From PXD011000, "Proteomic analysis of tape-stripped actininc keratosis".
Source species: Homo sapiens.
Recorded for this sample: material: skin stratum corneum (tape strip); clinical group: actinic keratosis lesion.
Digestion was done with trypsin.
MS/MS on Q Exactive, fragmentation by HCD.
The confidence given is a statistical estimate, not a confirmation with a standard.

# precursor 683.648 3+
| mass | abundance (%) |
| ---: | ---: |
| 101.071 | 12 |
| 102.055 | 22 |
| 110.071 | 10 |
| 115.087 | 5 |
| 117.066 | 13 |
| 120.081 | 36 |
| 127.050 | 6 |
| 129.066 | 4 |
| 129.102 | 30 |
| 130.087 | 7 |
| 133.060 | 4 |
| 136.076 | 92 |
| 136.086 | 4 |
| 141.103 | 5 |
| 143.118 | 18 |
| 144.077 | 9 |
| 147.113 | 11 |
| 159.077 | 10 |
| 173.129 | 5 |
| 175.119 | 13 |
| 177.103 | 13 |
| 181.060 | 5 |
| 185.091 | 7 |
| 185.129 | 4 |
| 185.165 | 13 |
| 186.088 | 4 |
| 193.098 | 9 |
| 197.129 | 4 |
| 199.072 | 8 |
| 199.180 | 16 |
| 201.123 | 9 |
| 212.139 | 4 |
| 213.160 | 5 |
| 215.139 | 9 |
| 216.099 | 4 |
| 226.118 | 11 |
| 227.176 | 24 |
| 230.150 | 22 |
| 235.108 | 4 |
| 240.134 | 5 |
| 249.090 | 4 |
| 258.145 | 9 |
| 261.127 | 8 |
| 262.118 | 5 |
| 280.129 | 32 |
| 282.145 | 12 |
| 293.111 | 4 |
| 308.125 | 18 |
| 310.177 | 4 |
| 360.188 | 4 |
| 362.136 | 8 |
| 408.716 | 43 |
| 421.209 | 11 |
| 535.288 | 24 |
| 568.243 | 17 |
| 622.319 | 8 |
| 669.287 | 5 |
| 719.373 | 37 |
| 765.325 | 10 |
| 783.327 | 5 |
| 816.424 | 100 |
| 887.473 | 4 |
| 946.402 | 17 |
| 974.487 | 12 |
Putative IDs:
- (+57.02)-SYLM(+15.99)TNYESAPPSPQYK (prob. 70%)
- none of these (prob. 30%)
Neutral mass: 2047.922 Da
Marked peaks:
101.071  immonium Q
102.055  immonium E
117.066  a1
129.102  y1-H2O
130.087  y1-NH3
136.076  immonium Y
147.113  y1
159.077  internal SA
185.091  internal PS
216.099  internal TN
226.118  internal PQ
249.090  internal M(+15.99)T
261.127  internal LM(+15.99)
280.129  a2
282.145  internal PPS
293.111  internal YE
308.125  b2
310.177  y2
360.188  y6 2+
408.716  y7 2+
421.209  b3
535.288  y4
568.243  b4
622.319  y5
669.287  b5
719.373  y6
765.325  b6-H2O
783.327  b6
816.424  y7
946.402  b7
974.487  y9